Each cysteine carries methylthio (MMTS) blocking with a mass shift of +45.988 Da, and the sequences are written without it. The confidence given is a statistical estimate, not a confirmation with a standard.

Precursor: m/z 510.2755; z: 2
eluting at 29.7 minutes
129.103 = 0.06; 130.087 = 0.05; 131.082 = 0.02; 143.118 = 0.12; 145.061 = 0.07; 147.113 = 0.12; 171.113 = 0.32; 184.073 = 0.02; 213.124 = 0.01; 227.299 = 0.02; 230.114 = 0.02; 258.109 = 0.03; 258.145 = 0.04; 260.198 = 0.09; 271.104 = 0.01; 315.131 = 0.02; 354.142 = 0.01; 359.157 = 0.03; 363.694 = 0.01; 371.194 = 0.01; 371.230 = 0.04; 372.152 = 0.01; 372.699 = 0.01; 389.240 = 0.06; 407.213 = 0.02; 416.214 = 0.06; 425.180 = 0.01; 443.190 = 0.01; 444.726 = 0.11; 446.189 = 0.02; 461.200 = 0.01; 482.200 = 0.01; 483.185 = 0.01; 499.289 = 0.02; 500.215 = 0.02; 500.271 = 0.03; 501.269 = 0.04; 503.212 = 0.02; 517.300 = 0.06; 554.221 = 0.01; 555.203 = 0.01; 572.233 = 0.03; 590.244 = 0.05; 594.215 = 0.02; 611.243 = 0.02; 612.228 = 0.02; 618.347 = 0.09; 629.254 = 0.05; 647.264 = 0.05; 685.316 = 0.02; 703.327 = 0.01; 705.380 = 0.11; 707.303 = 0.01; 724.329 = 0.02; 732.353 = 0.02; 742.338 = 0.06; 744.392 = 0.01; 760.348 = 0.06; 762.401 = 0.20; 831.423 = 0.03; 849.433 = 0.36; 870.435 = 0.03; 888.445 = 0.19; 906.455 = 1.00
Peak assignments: 129.103 y1-H2O, 130.087 y1-NH3, 143.118 a2, 145.061 GS internal, 147.113 y1, 171.113 b2, 230.114 TQ internal, 258.109 QE internal, 258.145 b3, 260.198 y2, 359.157 TQE internal, 371.194 QEI internal, 371.230 y3-H2O, 372.699 y7-H2O(2+), 389.240 y3, 416.214 y8-H2O(2+), 444.726 y9-H2O(2+), 446.189 STQE internal, 499.289 y4-H2O, 500.271 y4-NH3, 501.269 precursor-H2O(2+), 517.300 y4, 618.347 y5, 705.380 y6, 732.353 a8, 742.338 b8-H2O, 744.392 y7-H2O, 760.348 b8, 762.401 y7, 831.423 y8-H2O, 849.433 y8, 888.445 y9-H2O, 906.455 y9
Assignment: IGSGSTQEIK
Reliability: 90%
Modifications: none
Elemental formula: C42H74N12O17
Theoretical neutral mass: 1018.5295 Da
Mass error: +6.8 ppm
Intensity explained: 86%
Bond coverage: 9 of 9
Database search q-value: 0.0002
Observed mass: 1018.536 Da
Residues the ladder does not order: none

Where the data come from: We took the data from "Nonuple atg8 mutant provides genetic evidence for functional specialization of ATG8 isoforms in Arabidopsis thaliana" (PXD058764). Sample from Arabidopsis thaliana. Sample conditions: strain: Col-0; material: seedlings, 7-day-old; extract: streptavidin pull-down of biotinylated proteins, on-bead trypsin digest. The protease here was trypsin. The instrument in this experiment was Orbitrap Exploris 480; ions were fragmented by HCD.